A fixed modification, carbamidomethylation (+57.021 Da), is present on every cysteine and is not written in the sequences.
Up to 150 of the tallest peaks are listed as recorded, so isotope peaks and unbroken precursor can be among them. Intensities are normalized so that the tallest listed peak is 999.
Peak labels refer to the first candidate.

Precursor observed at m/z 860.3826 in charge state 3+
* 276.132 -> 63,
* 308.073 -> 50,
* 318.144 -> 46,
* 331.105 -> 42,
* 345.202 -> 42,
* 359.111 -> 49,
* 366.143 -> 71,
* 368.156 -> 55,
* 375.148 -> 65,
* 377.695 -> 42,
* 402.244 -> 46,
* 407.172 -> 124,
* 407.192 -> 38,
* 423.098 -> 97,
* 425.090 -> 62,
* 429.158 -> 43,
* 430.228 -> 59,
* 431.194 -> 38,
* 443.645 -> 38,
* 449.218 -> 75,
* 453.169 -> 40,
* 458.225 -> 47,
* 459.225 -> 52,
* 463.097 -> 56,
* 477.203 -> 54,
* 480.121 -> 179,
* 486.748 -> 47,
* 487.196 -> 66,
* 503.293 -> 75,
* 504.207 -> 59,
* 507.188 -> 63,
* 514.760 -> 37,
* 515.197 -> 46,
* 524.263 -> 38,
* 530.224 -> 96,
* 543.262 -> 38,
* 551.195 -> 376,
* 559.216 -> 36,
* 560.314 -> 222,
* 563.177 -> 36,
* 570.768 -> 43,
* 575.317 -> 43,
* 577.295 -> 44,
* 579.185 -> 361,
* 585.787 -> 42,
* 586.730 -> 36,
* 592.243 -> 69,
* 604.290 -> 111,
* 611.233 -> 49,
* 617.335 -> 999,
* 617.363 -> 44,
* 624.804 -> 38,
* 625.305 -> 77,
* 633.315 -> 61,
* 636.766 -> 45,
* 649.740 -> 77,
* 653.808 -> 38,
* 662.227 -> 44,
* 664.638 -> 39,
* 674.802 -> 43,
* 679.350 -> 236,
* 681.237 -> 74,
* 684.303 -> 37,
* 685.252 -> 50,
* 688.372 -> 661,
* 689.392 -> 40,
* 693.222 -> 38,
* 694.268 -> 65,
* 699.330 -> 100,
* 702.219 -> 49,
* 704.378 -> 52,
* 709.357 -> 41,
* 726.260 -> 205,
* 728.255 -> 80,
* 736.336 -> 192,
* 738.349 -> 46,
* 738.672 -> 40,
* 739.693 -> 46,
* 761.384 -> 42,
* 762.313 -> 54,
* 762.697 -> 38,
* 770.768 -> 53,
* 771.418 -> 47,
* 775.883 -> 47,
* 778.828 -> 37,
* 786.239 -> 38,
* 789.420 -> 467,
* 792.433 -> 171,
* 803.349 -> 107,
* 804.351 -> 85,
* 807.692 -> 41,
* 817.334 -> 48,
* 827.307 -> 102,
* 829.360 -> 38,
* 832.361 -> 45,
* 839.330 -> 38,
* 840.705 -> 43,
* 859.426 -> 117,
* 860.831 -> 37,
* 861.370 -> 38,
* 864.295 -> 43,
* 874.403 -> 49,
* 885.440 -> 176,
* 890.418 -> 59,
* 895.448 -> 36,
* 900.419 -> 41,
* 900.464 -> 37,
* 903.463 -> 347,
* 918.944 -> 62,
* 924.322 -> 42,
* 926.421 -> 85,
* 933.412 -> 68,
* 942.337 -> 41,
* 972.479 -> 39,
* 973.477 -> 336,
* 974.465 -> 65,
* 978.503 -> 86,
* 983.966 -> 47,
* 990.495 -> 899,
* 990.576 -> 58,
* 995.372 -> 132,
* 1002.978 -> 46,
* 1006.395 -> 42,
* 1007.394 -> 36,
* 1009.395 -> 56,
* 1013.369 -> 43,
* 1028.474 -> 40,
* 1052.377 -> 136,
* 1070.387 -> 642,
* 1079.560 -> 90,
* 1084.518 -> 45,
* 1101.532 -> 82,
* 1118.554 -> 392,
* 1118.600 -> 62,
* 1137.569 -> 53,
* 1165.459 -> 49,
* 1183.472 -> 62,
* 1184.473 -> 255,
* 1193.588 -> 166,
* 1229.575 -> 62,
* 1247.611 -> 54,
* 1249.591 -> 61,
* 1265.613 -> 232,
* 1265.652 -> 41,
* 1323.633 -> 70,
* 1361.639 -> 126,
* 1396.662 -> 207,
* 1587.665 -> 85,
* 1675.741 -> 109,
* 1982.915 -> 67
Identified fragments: 402.244 y3 +NIR; 503.293 y4 +T; 560.314 y5 +G; 617.335 y6 +G; 688.372 y7 +A; 789.420 y8 +T; 903.463 y9 +N; 990.495 y10 +S; 1118.554 y11 +Q; 1265.613 y12 +F; 633.315 y12²⁺; 1396.662 y13 +M; 423.098 b3 +DCM[Oxidation]; 480.121 b4 +G; 579.185 b5 +V; 726.260 b6 +F; 827.307 b7 +T; 942.337 b8 +D; 1013.369 b9 +A; 1070.387 b10 +G; 1183.472 b11 +L; 972.479 y10-H2O; 973.477 y10-NH3; 486.748 y10-H2O²⁺; 1101.532 y11-NH3; 1247.611 y12-H2O; 624.804 y12-NH3²⁺; 924.322 b8-H2O; 1006.395 b10-CH4SO; 1052.377 b10-H2O; 1165.459 b11-H2O; 551.195 a5; 276.132 FQ internal; 308.073 CM[Oxidation] internal; 407.172 MFQ internal; 449.218 GLMF internal; 1007.394 b10-CH4SO isotope
Proposed sequence: DCM[Oxidation]GVFTDAGLMFQSNTAGGTNIR (confidence 99%)
Elemental formula: C106H167N31O38S3
Precursor error: +0.4 ppm
Explained intensity: 53%

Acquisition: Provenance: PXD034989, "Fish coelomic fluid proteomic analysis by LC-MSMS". The digest was prepared with trypsin. Acquired on timsTOF Pro.